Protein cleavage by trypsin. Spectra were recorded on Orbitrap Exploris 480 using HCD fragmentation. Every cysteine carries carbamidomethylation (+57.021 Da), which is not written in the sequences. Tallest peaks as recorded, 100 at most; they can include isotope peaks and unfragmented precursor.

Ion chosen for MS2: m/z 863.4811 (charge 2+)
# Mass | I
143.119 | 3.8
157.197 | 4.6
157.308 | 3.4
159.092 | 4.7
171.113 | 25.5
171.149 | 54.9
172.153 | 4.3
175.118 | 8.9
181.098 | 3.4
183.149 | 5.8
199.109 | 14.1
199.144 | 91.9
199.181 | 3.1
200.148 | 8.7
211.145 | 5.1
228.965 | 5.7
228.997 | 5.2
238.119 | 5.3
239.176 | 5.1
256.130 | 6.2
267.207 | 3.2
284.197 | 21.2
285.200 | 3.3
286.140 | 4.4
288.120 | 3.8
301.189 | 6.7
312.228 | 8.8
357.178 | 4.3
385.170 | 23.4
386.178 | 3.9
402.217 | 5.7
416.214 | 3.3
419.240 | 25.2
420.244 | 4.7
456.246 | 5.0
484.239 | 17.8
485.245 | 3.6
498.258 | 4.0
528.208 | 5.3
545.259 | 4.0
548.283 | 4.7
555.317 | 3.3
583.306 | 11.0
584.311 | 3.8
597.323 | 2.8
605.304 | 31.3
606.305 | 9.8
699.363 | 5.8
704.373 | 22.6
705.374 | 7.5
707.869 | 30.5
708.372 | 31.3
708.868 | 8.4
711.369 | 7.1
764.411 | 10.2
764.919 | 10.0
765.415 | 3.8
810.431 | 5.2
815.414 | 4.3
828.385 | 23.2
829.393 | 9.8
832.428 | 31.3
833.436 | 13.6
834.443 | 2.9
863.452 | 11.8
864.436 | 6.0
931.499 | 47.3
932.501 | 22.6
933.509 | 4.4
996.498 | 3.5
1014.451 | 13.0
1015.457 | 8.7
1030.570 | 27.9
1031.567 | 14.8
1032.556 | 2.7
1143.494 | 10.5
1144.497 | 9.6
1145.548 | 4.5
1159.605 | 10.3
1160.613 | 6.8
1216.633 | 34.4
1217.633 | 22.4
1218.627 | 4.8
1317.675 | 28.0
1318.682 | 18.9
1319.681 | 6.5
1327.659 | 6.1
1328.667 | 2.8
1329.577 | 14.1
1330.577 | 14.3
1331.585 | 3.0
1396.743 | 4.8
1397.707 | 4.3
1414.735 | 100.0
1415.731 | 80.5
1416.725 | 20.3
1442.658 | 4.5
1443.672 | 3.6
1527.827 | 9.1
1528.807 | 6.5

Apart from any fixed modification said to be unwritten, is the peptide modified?
Modifications to report: none.

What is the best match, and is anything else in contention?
{"VVLPTGEVVQVGEPFR": "99%"}

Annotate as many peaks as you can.
| m/z | ion |
|---|---|
| 175.118 | y1 |
| 419.240 | y3 |
| 548.283 | y4 |
| 605.304 | y5 |
| 704.373 | y6 |
| 832.428 | y7 |
| 931.499 | y8 |
| 1030.570 | y9 |
| 1159.605 | y10 |
| 1216.633 | y11 |
| 1317.675 | y12 |
| 1414.735 | y13 |
| 707.869 | y13++ |
| 1527.827 | y14 |
| 764.411 | y14++ |
| 199.144 | b2 |
| 312.228 | b3 |
| 402.217 | y3-NH3 |
| 1397.707 | y13-NH3 |
| 699.363 | y13-NH3++ |
| 171.149 | a2 |
| 171.113 | PT-CO internal |
| 181.098 | PT-H2O internal |
| 183.149 | LP-CO internal |
| 199.109 | PT internal |
| 211.145 | LP internal |
| 238.119 | PTG-H2O internal |
| 256.130 | PTG internal |
| 286.140 | GEV internal |
| 288.120 | TGE internal |
| 385.170 | PTGE internal |
| 456.246 | EVVQ internal |
| 484.239 | PTGEV internal |
| 583.306 | PTGEVV internal |
| 172.153 | a2 iso1 |
| 200.148 | b2 iso1 |
| 420.244 | y3 iso1 |
| 485.245 | PTGEV internal iso1 |
| 584.311 | PTGEVV internal iso1 |
| 606.305 | y5 iso1 |
| 705.374 | y6 iso1 |
| 708.372 | y13++ iso1 |
| 708.868 | y13++ iso2 |
| 764.919 | y14++ iso1 |
| 765.415 | y14++ iso2 |
| 833.436 | y7 iso1 |
| 834.443 | y7 iso2 |
| 932.501 | y8 iso1 |
| 933.509 | y8 iso2 |
| 1031.567 | y9 iso1 |
| 1160.613 | y10 iso1 |
| 1217.633 | y11 iso1 |
| 1218.627 | y11 iso2 |
| 1318.682 | y12 iso1 |
| 1319.681 | y12 iso2 |
| 1415.731 | y13 iso1 |
| 1416.725 | y13 iso2 |

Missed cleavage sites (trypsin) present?
No site was missed.

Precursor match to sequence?
The m/z calculates to 863.4803, so the error is +0.9 ppm.

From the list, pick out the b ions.
b2 and b3.

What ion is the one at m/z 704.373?
The ion observed at m/z 704.373 is y6. It represents the last 6 residues (VGEPFR), charge 1+.